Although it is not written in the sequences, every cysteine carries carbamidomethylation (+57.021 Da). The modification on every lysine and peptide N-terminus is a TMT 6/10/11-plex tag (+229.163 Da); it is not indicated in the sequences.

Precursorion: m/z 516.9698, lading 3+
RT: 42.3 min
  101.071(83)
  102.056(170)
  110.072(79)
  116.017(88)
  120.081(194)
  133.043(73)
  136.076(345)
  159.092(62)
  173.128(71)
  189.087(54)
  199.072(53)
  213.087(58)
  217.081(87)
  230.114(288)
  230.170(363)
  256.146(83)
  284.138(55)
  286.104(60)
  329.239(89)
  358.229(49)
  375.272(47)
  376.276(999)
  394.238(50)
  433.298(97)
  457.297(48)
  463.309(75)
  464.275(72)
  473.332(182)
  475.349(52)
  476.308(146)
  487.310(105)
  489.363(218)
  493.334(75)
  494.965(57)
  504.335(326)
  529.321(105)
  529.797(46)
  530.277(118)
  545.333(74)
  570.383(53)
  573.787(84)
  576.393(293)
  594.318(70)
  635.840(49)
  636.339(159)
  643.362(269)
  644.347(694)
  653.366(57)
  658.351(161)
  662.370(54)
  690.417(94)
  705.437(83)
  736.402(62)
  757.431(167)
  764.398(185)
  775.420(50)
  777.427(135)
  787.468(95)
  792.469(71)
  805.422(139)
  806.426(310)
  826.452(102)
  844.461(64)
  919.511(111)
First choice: ALDDISESIK [99%]
Modified residues: only the fixed ones
Theoretical neutral mass: 1547.8812 Da
Mass error: +4.1 ppm
Explained intensity: 37%
From protein: Oligoribonuclease, mitochondrial (Rexo2, Q5U1X1)
Protein positions: 196-205
Species: Rattus norvegicus
Stretches of unproven order: A1-D3
Matched peaks:
  376.276 y1
  489.363 y2
  576.393 y3
  705.437 y4
  792.469 y5
  529.321 b3
  644.347 b4
  757.431 b5
  844.461 b6
  826.452 b6-H2O
  102.056 imm E
  230.170 whole tag
Further peaks fit a co-eluting peptide: VFCQPWQK (3+, m/z 517.62): b2 476.308, y2 504.335, b3 636.339, y3 690.417, b4 764.398, y4 787.468

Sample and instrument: The sample material stems from Rattus norvegicus. Recorded for this sample: material: adenohypophysis; multiplexed conditions: negative control and GnRH (gonadorelin) treated. The digesting enzyme was trypsin. Acquisition: HCD on Q Exactive HF.